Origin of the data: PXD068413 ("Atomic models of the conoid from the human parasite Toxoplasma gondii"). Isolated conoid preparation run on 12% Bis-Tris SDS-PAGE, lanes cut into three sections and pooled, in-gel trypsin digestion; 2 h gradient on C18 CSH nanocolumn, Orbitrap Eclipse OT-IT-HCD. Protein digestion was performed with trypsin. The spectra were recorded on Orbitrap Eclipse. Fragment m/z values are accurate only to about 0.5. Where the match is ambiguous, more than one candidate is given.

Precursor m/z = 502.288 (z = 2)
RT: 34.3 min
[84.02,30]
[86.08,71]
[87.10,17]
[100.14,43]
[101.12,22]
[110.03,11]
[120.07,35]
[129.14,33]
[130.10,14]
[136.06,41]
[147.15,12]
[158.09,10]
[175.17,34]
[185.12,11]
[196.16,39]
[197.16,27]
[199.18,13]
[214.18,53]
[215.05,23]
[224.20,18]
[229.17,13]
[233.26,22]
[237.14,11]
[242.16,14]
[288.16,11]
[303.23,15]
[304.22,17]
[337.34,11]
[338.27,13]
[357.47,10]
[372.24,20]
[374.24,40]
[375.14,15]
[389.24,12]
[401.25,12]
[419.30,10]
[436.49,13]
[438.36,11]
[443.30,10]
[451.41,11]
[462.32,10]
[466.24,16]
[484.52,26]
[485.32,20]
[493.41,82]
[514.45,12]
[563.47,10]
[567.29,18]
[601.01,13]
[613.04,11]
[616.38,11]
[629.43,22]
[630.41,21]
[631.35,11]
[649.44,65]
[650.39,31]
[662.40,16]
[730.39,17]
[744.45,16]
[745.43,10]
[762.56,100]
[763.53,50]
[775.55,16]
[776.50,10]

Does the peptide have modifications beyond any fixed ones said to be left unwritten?
No, there is none to report.

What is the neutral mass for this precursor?
With 1.00728 as the proton mass, (m/z − 1.00728) × 2 = 1002.561 Da.

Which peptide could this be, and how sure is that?
QILFQAQR
Match probability: 0.99

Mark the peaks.
y6 at 762.56 | parent-H2O++ at 493.41 | imm(L/I) at 86.08 | y5 at 649.44 | a2 at 214.18 | y6 isotope at 763.53 | y3 at 374.24 | imm(F) at 120.07 | y1 at 175.17 | y5 isotope at 650.39 | b2-H2O at 224.20 | y2 at 303.23 | b2 at 242.16 | b3-NH3 at 338.27 | b3-H2O at 337.34 | y7++ at 438.36 | y1-NH3 at 158.09

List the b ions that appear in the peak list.
b2.